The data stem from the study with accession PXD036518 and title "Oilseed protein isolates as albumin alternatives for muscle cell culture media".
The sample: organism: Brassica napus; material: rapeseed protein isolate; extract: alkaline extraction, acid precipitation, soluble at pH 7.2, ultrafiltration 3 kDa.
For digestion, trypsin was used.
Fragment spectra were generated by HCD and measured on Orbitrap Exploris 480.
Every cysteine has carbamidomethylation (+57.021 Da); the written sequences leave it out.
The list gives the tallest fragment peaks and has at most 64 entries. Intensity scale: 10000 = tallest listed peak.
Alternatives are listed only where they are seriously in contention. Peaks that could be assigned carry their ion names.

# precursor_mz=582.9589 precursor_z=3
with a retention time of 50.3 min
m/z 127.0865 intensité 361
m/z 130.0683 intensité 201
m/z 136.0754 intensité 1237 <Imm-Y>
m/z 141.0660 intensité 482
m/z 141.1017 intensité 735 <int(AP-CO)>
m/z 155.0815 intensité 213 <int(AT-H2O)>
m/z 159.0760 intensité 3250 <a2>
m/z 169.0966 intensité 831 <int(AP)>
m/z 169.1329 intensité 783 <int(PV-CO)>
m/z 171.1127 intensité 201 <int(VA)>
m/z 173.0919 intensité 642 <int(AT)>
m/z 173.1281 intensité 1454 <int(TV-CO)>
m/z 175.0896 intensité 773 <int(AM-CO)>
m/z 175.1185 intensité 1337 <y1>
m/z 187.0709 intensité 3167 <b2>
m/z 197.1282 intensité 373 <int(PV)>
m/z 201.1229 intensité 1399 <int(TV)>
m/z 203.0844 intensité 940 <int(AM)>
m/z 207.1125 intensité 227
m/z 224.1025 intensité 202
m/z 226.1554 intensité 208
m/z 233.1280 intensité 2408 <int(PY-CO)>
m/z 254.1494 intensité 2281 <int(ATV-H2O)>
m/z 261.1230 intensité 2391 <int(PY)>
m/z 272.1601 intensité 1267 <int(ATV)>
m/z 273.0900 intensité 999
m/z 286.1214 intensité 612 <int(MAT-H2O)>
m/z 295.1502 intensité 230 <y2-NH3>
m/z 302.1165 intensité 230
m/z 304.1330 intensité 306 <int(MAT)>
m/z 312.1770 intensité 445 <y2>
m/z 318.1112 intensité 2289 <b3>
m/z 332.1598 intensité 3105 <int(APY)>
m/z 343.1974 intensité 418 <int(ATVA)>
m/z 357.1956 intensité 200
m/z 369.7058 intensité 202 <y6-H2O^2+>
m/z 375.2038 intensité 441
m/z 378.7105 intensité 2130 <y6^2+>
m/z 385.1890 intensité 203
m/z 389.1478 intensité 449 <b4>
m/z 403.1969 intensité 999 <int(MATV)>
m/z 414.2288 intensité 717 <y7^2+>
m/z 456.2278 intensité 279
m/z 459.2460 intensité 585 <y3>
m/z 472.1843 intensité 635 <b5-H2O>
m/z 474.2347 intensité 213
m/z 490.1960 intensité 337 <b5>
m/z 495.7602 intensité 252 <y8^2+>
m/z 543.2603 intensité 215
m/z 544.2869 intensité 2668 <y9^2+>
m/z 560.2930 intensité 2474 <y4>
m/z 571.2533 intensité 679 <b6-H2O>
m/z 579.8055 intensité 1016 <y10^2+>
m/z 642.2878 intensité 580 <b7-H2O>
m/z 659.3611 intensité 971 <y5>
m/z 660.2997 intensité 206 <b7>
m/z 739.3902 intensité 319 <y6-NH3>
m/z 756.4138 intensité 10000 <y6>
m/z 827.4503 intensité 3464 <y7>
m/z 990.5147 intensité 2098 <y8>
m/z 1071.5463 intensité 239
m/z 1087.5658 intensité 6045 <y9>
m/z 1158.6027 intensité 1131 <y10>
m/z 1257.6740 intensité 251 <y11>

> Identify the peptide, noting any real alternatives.
DAMATVAPYAPVTFHR
Conf.: confident

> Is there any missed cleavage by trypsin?
None.

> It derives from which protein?
Uncharacterized protein (HID58_080631, A0ABQ7Y5F3, Brassica napus), residues 11 to 26 (not unique: other genes encoding it, 3).

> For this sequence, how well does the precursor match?
Calculated m/z 582.9593 implies an error of -0.6 ppm.